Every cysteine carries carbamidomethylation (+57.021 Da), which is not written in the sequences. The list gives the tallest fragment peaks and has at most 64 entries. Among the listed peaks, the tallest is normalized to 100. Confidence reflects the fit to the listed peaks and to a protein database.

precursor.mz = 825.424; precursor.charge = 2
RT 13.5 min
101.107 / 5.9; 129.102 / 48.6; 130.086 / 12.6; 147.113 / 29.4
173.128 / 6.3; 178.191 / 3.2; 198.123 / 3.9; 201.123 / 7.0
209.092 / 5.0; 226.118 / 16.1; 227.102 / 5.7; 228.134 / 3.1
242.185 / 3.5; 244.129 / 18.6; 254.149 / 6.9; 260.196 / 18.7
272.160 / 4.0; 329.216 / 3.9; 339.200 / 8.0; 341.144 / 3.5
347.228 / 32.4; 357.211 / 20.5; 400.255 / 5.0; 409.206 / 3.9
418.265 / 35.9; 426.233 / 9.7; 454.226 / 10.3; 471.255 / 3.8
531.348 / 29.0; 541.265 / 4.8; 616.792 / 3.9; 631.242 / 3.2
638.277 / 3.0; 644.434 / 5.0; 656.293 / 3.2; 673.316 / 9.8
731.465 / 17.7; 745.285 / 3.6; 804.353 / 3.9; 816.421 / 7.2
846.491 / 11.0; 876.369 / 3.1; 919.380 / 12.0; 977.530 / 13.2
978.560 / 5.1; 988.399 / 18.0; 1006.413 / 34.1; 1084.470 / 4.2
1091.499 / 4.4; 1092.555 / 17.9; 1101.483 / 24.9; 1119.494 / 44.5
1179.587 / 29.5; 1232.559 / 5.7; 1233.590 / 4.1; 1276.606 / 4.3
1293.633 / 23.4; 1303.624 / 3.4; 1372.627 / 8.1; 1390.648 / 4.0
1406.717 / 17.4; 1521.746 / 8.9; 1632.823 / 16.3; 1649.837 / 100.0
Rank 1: KDLNSDMDSILASLK [confident, 99%]
Modified residues: none | Formula: C69H120N18O26S | Monoisotopic mass: 1648.8342 Da | Backbone bonds with an ion: 14 of 14 | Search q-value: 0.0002 | Residues whose order the peaks leave open: none
Fragment annotation: 101.107 a1; 129.102 y1-H2O; 130.086 y1-NH3; 147.113 y1; 173.128 int. SI-CO; 201.123 int. SI; 226.118 b2-H2O; 227.102 b2-NH3; 228.134 int. LN; 242.185 y2-H2O; 244.129 b2; 254.149 int. LAS-H2O; 260.196 y2; 272.160 int. LAS; 329.216 a3; 339.200 b3-H2O; 347.228 y3; 357.211 b3; 400.255 y4-H2O; 418.265 y4; 454.226 b4-NH3; 471.255 b4; 531.348 y5; 541.265 b5-NH3; 616.792 b11++; 644.434 y6; 656.293 b6-NH3; 673.316 b6; 731.465 y7; 804.353 b7; 816.421 precursor-H2O++; 846.491 y8; 919.380 b8; 977.530 y9; 988.399 b9-H2O; 1006.413 b9; 1091.499 a10; 1092.555 y10; 1101.483 b10-H2O; 1119.494 b10; 1179.587 y11; 1276.606 y12-NH3; 1293.633 y12; 1303.624 b12; 1372.627 b13-H2O; 1390.648 b13; 1406.717 y13; 1521.746 y14; 1649.837 precursor

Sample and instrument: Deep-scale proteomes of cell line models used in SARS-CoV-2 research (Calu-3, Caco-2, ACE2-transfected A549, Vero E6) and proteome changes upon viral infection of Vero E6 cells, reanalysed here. Digestion was done with trypsin. Acquisition instrument: Orbitrap Fusion Lumos.